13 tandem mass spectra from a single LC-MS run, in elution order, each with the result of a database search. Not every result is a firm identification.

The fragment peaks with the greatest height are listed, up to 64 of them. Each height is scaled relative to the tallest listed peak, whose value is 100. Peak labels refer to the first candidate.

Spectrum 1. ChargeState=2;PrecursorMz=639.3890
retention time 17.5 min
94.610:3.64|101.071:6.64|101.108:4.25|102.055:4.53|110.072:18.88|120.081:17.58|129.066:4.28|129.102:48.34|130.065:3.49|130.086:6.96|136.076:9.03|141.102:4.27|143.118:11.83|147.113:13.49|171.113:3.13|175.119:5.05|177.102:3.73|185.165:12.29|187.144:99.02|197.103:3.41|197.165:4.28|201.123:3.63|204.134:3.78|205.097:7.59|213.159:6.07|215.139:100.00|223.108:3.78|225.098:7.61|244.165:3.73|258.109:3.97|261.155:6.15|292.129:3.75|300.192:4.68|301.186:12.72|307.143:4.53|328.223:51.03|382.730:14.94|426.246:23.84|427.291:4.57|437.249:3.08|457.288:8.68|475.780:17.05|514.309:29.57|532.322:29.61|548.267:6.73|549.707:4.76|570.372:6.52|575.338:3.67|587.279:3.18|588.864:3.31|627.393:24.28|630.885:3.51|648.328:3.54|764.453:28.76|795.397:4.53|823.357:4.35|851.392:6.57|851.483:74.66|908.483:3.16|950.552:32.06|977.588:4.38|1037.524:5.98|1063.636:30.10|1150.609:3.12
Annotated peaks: no assignments
Candidate: not identified

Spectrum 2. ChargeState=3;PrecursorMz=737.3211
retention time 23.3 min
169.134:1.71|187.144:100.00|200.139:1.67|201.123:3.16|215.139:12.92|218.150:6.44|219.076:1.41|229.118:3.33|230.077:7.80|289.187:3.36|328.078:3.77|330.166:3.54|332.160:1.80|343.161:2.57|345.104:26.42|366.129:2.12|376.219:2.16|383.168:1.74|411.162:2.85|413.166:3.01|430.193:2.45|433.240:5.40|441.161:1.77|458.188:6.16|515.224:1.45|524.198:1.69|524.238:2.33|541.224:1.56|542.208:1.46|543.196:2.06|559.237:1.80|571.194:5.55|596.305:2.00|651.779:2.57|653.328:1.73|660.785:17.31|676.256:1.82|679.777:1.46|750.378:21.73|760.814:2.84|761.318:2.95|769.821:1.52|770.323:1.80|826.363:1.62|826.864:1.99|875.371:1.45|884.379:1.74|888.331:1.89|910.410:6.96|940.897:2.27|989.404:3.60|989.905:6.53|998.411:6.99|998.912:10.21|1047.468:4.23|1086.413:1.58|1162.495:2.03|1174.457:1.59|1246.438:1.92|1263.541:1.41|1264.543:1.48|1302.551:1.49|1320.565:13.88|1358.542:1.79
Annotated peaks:
  218.150 y2
  289.187 y3
  376.219 y4
  433.240 y5
  596.305 y6
  653.328 y7
  750.378 y8
  910.410 y9
  1047.468 y10
  524.238 y10^2
  1162.495 y11
  1263.541 y12
  1320.565 y13
  660.785 y13^2
  769.821 y14^2
  826.363 y15^2
  940.897 y17^2
  998.411 y18^2
  215.139 b2
  330.166 b3
  559.237 b5
  200.139 y2-H2O
  201.123 y2-NH3
  1302.551 y13-H2O
  651.779 y13-H2O^2
  760.814 y14-H2O^2
  989.404 y18-H2O^2
  989.905 y18-NH3^2
  541.224 b5-H2O
  542.208 b5-NH3
  187.144 a2
  229.118 internal ID
  230.077 internal DN
  332.160 internal LW[+31.9898]
  343.161 internal IDN
  345.104 internal DND
  411.162 internal GTDH
  458.188 internal IDND
  761.318 y14-H2O^2 M+1
  770.323 y14^2 M+1
  826.864 y15^2 M+1
  998.912 y18^2 M+1
  1264.543 y12 M+1
Candidate: TIDNDLW[+31.9898]GTDHC[+57.0215]PGYGSAAK - 0.90
Calculated monoisotopic mass: 2208.9382 Da
Matched intensity: 88%
Bonds covered: 16 of 19
Source protein: Pyrophosphate--fructose 6-phosphate 1-phosphotransferase (pfp, A3DCA6)

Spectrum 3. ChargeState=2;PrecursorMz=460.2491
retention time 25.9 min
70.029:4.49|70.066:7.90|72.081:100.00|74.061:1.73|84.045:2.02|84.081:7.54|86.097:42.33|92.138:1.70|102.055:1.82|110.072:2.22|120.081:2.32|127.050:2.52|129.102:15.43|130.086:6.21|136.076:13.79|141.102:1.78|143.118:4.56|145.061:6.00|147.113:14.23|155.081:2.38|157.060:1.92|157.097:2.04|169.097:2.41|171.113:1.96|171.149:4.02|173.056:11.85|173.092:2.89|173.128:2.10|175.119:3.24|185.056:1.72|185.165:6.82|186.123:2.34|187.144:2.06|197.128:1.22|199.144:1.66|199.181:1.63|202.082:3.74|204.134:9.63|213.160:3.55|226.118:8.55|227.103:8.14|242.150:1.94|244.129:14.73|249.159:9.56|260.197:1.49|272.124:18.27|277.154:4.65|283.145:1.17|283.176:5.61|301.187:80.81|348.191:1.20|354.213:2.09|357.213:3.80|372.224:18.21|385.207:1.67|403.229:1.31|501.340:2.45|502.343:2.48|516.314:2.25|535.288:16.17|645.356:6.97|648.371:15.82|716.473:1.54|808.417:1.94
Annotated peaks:
  147.113 y1
  204.134 y2
  301.187 y3
  372.224 y4
  535.288 y5
  648.371 y6
  173.056 b2
  272.124 b3
  385.207 b4
  129.102 y1-H2O
  130.086 y1-NH3
  186.123 y2-H2O
  283.176 y3-H2O
  354.213 y4-H2O
  145.061 a2
  244.129 a3
  357.213 a4
  141.102 internal AP-CO
  155.081 internal PG
  157.097 internal GV
  169.097 internal AP
  185.165 internal VL-CO
  213.160 internal VL
  226.118 internal APG
  249.159 internal LY-CO
  277.154 internal LY
  348.191 internal LYA
  70.066 imm. P
  72.081 imm. V
  84.081 imm. K-NH3
  86.097 imm. L/I
  136.076 imm. Y
Candidate: N[+0.9840]GVLYAPGK - 0.98
Calculated monoisotopic mass: 918.4811 Da
Matched intensity: 85%
Bonds covered: 7 of 8
Source protein: Glutamate dehydrogenase (Cthe_0374, A3DCD3)

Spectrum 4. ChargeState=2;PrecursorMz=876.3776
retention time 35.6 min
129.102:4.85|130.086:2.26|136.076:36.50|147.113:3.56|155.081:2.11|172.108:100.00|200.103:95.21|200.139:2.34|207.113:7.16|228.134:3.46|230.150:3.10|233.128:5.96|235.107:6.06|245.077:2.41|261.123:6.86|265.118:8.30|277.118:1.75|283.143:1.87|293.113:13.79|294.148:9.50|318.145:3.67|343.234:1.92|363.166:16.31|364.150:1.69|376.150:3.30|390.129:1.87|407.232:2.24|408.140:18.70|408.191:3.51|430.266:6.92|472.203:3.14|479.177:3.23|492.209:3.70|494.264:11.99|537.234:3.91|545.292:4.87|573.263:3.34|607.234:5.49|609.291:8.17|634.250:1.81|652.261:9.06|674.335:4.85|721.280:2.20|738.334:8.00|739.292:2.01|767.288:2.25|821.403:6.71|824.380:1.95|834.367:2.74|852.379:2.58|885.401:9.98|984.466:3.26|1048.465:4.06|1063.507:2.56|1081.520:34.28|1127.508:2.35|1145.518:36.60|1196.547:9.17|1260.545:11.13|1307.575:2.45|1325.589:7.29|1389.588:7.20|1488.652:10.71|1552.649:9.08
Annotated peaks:
  147.113 y1
  294.148 y2
  407.232 y3
  494.264 y4
  609.291 y5
  738.334 y6
  885.401 y7
  1048.465 y8
  1145.518 y9
  573.263 y9^2
  1260.545 y10
  1389.588 y11
  1552.649 y12
  200.103 b2
  363.166 b3
  492.209 b4
  607.234 b5
  129.102 y1-H2O
  130.086 y1-NH3
  230.150 y2-CH4SO
  277.118 y2-NH3
  343.234 y3-CH4SO
  430.266 y4-CH4SO
  545.292 y5-CH4SO
  674.335 y6-CH4SO
  821.403 y7-CH4SO
  984.466 y8-CH4SO
  1081.520 y9-CH4SO
  1127.508 y9-H2O
  1196.547 y10-CH4SO
  1325.589 y11-CH4SO
  1488.652 y12-CH4SO
  172.108 a2
  207.113 internal AY-CO
  233.128 internal PY-CO
  235.107 internal AY
  245.077 internal ED
  261.123 internal PY
  265.118 internal YE-CO
  293.113 internal YE
  364.150 internal AYE
  376.150 internal DPY
  390.129 internal YED-H2O
  408.140 internal YED
  408.191 internal PYF
  479.177 internal AYED
  537.234 internal PYFE
  652.261 internal PYFED
  739.292 internal PYFEDS
  136.076 imm. Y
Candidate: [+57.0215]-AAYEDPYFEDSLM[+15.9949]K - 0.70

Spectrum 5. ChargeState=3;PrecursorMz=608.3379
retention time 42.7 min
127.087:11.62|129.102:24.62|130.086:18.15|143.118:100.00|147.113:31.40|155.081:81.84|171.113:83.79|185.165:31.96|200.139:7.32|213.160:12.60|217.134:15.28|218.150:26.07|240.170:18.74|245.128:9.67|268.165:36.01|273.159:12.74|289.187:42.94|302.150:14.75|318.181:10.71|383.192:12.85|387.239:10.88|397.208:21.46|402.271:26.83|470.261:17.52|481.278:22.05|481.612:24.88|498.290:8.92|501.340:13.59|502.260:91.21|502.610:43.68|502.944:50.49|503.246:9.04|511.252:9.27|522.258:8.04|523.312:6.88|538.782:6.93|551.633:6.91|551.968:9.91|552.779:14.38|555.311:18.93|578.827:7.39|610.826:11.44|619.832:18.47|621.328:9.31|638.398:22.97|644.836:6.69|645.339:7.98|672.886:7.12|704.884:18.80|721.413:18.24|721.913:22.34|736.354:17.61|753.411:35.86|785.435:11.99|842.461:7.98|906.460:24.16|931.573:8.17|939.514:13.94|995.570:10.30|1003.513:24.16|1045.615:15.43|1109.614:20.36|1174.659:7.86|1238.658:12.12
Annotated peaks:
  147.113 y1
  218.150 y2
  289.187 y3
  402.271 y4
  501.340 y5
  638.398 y6
  785.435 y7
  995.570 y9
  498.290 y9^2
  1109.614 y11
  555.311 y11^2
  1238.658 y12
  619.832 y12^2
  704.884 y14^2
  753.411 y15^2
  502.610 y15^3
  551.633 y16^3
  171.113 b2
  318.181 b3
  129.102 y1-H2O
  130.086 y1-NH3
  200.139 y2-H2O
  931.573 y9-CH4SO
  1045.615 y11-CH4SO
  523.312 y11-CH4SO^2
  1174.659 y12-CH4SO
  672.886 y14-CH4SO^2
  721.413 y15-CH4SO^2
  143.118 a2
  268.165 internal PGI
  302.150 internal FPG
  397.208 internal PGIQ[+0.9840]
  511.252 internal PGIQ[+0.9840]GG
  502.944 y15^3 M+1
  551.968 y16^3 M+1
  721.913 y15-CH4SO^2 M+1
Candidate: AVFPGIQ[+0.9840]GGPLM[+15.9949]HVIAAK - 0.99
Calculated monoisotopic mass: 1821.9811 Da
Matched intensity: 61%
Bonds covered: 13 of 17

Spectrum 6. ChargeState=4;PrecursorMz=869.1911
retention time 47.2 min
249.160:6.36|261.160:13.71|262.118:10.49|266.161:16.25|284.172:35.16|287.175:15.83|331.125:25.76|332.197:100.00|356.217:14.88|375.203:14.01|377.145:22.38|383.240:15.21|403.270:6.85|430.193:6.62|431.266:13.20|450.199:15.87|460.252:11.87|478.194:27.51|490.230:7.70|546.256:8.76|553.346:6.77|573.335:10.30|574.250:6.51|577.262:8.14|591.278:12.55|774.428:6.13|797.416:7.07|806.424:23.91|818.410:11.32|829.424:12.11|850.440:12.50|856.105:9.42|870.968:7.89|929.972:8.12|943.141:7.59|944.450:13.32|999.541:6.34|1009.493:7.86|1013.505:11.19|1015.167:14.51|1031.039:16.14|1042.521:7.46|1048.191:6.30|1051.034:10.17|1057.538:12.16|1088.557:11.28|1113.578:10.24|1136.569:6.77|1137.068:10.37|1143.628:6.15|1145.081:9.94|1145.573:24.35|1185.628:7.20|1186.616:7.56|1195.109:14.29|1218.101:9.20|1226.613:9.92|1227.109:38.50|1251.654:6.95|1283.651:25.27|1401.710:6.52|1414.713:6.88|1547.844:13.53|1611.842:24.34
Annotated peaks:
  284.172 y2
  383.240 y3
  553.346 y5
  829.424 y7
  944.450 y8
  1057.538 y9
  1185.628 y10
  1401.710 y12
  1611.842 y14
  806.424 y14^2
  1031.039 y18^2
  1088.557 y19^2
  1145.573 y20^2
  1227.109 y21^2
  818.410 y21^3
  1283.651 y22^2
  856.105 y22^3
  943.141 y24^3
  1015.167 y26^3
  1048.191 y27^3
  332.197 b3
  431.266 b4
  266.161 y2-H2O
  1547.844 y14-CH4SO
  774.428 y14-CH4SO^2
  797.416 y14-H2O^2
  1113.578 y20-CH4SO^2
  1136.569 y20-H2O^2
  1137.068 y20-NH3^2
  1195.109 y21-CH4SO^2
  1218.101 y21-H2O^2
  1251.654 y22-CH4SO^2
  403.270 a4
  261.160 internal FI
  262.118 internal NF
  331.125 internal TDN
  375.203 internal NFL
  377.145 internal DNF
  430.193 internal VTDN
  478.194 internal TDNF
  490.230 internal DNFL
Candidate: AFIVTDNFLYNN[+0.9840]GYTKPITDKLDEM[+15.9949]GIVHK - 0.95
Calculated monoisotopic mass: 3472.7225 Da
Matched intensity: 75%
Bonds covered: 17 of 29
Source protein: Aldehyde-alcohol dehydrogenase (Cthe_0423, A3DCI2)

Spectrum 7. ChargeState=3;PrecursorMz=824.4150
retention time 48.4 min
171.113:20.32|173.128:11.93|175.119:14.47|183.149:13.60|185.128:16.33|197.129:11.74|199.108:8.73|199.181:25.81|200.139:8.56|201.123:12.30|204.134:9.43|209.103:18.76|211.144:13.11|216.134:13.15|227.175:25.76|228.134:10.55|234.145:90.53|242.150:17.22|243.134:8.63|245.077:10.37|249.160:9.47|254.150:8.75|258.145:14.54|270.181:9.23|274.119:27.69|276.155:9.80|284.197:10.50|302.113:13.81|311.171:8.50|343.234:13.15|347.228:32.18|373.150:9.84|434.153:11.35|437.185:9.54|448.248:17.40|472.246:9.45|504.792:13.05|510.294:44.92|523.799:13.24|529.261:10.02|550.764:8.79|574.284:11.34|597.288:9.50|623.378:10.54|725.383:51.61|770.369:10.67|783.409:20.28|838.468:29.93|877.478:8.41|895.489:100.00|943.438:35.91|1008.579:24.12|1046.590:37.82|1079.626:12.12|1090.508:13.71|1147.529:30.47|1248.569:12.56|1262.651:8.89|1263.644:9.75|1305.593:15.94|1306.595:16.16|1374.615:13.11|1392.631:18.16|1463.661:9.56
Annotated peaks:
  234.145 y2
  347.228 y3
  510.294 y4
  623.378 y5
  783.409 y6
  943.438 y7
  1090.508 y8
  1147.529 y9
  1248.569 y10
  1305.593 y11
  1392.631 y12
  1463.661 y13
  472.246 b4
  529.261 b5
  725.383 b7
  838.468 b8
  895.489 b9
  448.248 b9^2
  1008.579 b10
  504.792 b10^2
  216.134 y2-H2O
  1374.615 y12-H2O
  877.478 b9-H2O
  171.113 internal IG
  173.128 internal IS-CO
  185.128 internal IA
  197.129 internal PV
  201.123 internal IS
  242.150 internal GIA
  254.150 internal GPV
  270.181 internal VIG
  284.197 internal IGI
  434.153 internal C[+57.0215]C[+57.0215]I
  437.185 internal C[+57.0215]IY
  1306.595 y11 M+1
Candidate: KLDN[+0.9840]GPVIGIASGTGFC[+57.0215]C[+57.0215]IYISK - 0.95
Calculated monoisotopic mass: 2470.2236 Da
Matched intensity: 66%
Bonds covered: 17 of 22
Source protein: Aspartokinase (Cthe_1375, A3DF78)

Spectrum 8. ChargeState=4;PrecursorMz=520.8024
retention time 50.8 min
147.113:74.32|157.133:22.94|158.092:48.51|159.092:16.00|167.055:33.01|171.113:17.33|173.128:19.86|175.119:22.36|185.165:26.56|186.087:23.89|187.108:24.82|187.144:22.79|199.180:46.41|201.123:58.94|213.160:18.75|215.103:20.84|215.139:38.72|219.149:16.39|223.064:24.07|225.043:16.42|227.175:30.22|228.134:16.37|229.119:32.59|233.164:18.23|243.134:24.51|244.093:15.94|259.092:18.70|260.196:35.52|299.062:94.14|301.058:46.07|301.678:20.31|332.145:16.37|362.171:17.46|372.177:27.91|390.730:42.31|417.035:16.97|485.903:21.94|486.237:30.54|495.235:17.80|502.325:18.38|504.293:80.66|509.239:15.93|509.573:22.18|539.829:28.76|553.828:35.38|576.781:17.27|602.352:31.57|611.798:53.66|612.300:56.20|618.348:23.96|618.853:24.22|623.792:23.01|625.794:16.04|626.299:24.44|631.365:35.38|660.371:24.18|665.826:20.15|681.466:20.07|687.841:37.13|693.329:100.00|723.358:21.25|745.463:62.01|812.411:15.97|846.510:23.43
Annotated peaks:
  147.113 y1
  260.196 y2
  187.144 y3^2
  502.325 y4
  631.365 y5
  227.175 b2
  390.730 b6^2
  504.293 b8^2
  553.828 b9^2
  618.348 b10^2
  199.180 a2
  372.177 internal LEE
  618.853 b10^2 M+1
Candidate: IIRYPHLNVQ[+0.9840]TLEELLK - 0.85
Calculated monoisotopic mass: 2079.1728 Da
Matched intensity: 25%
Bonds covered: 10 of 16
Source protein: 8-amino-7-oxononanoate synthase (COPRO5265_1289, B5Y9Z4)

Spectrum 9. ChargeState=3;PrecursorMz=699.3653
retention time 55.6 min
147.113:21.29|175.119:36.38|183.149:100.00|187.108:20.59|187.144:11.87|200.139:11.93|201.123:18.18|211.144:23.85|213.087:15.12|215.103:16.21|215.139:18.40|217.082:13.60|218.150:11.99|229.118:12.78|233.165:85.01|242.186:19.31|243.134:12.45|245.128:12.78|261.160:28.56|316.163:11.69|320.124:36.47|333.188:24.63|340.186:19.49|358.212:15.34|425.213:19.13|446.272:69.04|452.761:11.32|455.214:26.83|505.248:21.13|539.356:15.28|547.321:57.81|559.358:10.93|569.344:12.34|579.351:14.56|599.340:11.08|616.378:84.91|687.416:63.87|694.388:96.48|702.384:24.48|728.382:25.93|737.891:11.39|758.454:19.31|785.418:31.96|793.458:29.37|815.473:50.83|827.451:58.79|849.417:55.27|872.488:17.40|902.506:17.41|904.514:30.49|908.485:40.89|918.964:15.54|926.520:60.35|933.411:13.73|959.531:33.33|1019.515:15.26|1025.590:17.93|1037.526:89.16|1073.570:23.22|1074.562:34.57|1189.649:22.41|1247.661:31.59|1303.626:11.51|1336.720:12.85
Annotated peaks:
  175.119 y1
  333.188 y3
  446.272 y4
  547.321 y5
  694.388 y6
  793.458 y7
  908.485 y8
  1037.526 y9
  1247.661 y11
  217.082 b2
  702.384 b6
  849.417 b7
  425.213 b7^2
  1303.626 b11
  316.163 y3-NH3
  1019.515 y9-H2O
  785.418 b7-CH4SO
  340.186 internal PIE
  358.212 internal PFL
  455.214 internal PIED
  505.248 internal PFLM[+15.9949]
Candidate: TDKPFLM[+15.9949]PIEDVFTITGR - 0.99
Calculated monoisotopic mass: 2095.0660 Da
Matched intensity: 39%
Bonds covered: 11 of 17
Source protein: Elongation factor Tu (tufA, F4LRF2)
Specificity: one end was not made by the enzyme

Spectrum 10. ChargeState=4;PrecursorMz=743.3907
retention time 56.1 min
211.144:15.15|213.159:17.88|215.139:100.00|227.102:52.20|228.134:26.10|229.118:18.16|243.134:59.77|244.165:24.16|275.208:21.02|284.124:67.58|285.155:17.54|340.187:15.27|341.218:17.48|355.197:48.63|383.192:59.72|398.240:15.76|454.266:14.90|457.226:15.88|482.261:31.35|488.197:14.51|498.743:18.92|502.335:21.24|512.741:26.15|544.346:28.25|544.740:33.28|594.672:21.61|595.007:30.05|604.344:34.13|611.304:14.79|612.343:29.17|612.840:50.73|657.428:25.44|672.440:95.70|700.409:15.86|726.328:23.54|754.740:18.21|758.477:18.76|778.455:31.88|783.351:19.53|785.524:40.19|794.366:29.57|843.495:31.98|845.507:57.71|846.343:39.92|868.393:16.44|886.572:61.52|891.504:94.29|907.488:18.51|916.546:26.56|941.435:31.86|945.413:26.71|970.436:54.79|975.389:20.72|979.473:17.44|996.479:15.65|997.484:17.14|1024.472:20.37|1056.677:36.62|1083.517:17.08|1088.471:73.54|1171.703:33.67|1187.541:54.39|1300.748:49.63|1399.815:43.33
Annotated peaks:
  275.208 y2
  502.335 y4
  672.440 y6
  785.524 y7
  886.572 y8
  1056.677 y10
  1171.703 y11
  1300.748 y12
  1399.815 y13
  700.409 y13^2
  778.455 y15^2
  891.504 y17^2
  594.672 y17^3
  243.134 b2
  794.366 b7
  941.435 b8
  1088.471 b9
  544.740 b9^2
  1187.541 b10
  1024.472 b9-CH4SO
  215.139 a2
  227.102 internal PE
  228.134 internal LN
  229.118 internal LD
  284.124 internal PEG
  285.155 internal GLN
  341.218 internal LNL
  383.192 internal VPEG
  398.240 internal IGLN
  482.261 internal PEGVV
  611.304 internal PEGVVE
  595.007 y17^3 M+1
Candidate: LEGLDHEFM[+15.9949]VPEGVVEDGLTIGLNLKK picked at isotope +2 - 0.99
Calculated monoisotopic mass: 2967.5263 Da
Matched intensity: 62%
Bonds covered: 15 of 26
Source protein: DNA-directed RNA polymerase subunit alpha (COPRO5265_0985, B5Y960)

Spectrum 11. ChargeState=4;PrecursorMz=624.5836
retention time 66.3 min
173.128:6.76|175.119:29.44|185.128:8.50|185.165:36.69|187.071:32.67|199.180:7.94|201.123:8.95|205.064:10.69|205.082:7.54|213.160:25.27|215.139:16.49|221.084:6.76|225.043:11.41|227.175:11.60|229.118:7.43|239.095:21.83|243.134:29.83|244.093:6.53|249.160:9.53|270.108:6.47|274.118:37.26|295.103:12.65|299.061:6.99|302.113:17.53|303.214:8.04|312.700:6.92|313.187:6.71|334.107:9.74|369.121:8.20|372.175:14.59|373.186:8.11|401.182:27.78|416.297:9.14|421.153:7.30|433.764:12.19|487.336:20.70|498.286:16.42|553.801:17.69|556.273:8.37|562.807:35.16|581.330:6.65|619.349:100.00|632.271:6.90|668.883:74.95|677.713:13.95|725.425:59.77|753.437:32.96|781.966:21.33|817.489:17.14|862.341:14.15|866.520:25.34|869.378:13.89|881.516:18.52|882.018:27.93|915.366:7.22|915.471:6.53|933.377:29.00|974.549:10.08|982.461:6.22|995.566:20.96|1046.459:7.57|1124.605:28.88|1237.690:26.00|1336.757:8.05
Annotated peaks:
  175.119 y1
  303.214 y2
  416.297 y3
  487.336 y4
  312.700 y5^2
  753.437 y6
  866.520 y7
  433.764 y7^2
  995.566 y8
  498.286 y8^2
  1124.605 y9
  562.807 y9^2
  1237.690 y10
  619.349 y10^2
  1336.757 y11
  668.883 y11^2
  725.425 y12^2
  781.966 y13^2
  817.489 y14^2
  881.516 y16^2
  974.549 y18^2
  302.113 b3
  401.182 b4
  862.341 b9
  933.377 b10
  1046.459 b11
  553.801 y9-H2O^2
  869.378 b10-CH4SO
  915.366 b10-H2O
  982.461 b11-CH4SO
  274.118 a3
  373.186 a4
  185.128 internal AI
  185.165 internal LV-CO
  187.071 internal GE
  199.180 internal IL-CO
  205.064 internal M[+15.9949]G
  213.160 internal LV
  215.139 internal LE-CO
  227.175 internal IL
  243.134 internal LE
  244.093 internal GEG
  313.187 internal GAAI
  334.107 internal M[+15.9949]GE
  372.175 internal LEE
  882.018 y16^2 M+1
Candidate: N[-17.0265]GFVM[+15.9949]GEGAAILVLEELEHALKR - 0.70

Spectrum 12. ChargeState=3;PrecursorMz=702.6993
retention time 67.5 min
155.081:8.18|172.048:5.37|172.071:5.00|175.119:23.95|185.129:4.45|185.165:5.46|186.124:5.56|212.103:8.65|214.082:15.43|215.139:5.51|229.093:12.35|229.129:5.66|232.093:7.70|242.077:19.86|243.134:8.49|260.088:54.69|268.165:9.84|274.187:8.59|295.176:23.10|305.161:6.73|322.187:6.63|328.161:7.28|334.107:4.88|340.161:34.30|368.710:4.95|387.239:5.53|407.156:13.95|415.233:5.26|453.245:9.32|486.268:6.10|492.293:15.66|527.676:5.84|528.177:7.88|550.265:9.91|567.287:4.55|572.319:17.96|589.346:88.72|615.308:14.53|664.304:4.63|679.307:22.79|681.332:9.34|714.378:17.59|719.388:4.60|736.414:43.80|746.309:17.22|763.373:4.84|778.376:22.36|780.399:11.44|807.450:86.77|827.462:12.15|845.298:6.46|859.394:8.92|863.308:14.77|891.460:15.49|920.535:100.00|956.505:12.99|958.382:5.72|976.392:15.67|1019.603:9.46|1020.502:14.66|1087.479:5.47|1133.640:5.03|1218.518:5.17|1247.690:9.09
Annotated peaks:
  175.119 y1
  322.187 y2
  492.293 y4
  589.346 y5
  295.176 y5^2
  736.414 y6
  368.710 y6^2
  807.450 y7
  920.535 y8
  1019.603 y9
  1133.640 y10
  1247.690 y11
  260.088 b2
  407.156 b3
  746.309 b6
  859.394 b7
  1087.479 b9
  305.161 y2-NH3
  572.319 y5-NH3
  719.388 y6-NH3
  242.077 b2-H2O
  232.093 a2
  155.081 internal PG
  185.129 internal LA
  212.103 internal PN
  229.093 internal NN
  268.165 internal PGI
  328.161 internal NNV
  340.161 internal PNQ
  415.233 internal FPGI
  453.245 internal PNQI
  567.287 internal PNQIN
  681.332 internal PNQINN
Candidate: [+57.0215]-SDFPNQINNVLAFPGIFR - 0.75

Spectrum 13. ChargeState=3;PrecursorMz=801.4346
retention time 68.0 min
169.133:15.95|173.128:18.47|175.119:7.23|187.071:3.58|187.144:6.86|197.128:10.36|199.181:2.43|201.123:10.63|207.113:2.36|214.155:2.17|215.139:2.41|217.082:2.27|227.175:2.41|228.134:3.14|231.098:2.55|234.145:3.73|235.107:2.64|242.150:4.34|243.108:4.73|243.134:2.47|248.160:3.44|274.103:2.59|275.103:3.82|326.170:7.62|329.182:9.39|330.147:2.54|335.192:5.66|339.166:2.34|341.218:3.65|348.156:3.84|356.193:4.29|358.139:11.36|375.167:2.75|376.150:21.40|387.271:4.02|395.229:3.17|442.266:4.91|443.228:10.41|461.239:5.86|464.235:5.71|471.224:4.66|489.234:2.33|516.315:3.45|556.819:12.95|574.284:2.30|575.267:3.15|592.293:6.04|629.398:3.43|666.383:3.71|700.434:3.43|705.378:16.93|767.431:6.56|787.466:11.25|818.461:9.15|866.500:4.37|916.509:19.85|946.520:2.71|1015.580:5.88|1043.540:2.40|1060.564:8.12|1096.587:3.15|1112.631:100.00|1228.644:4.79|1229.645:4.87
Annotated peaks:
  234.145 y2
  335.192 y3
  464.235 y4
  592.293 y5
  705.378 y6
  818.461 y7
  946.520 y8
  1060.564 y9
  201.123 b2
  329.182 b3
  442.266 b4
  1228.644 b11
  574.284 y5-H2O
  575.267 y5-NH3
  1043.540 y9-NH3
  767.431 b7-NH3
  866.500 b8-NH3
  173.128 a2
  341.218 internal VQI
  356.193 internal INQ
  1229.645 b11 M+1
Candidate: TVQIVKDVESQ[+0.9840]INQILQETSK picked at isotope +1 - 0.90
Calculated monoisotopic mass: 2400.2748 Da
Matched intensity: 29%
Bonds covered: 12 of 20
Source protein: Extracellular solute-binding protein family 1 (Cthe_1020, A3DE73)

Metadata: Conditions of this sample: organism: SEM1b microbial consortium (Ruminiclostridium thermocellum, Coprothermobacter proteolyticus, Methanothermobacter thermautotrophicus and others); material: cells from culture; medium: spruce cellulose medium; time: 23 h. The proteins underwent trypsin digestion. The mass spectrometer used was Q Exactive, with HCD as the fragmentation method.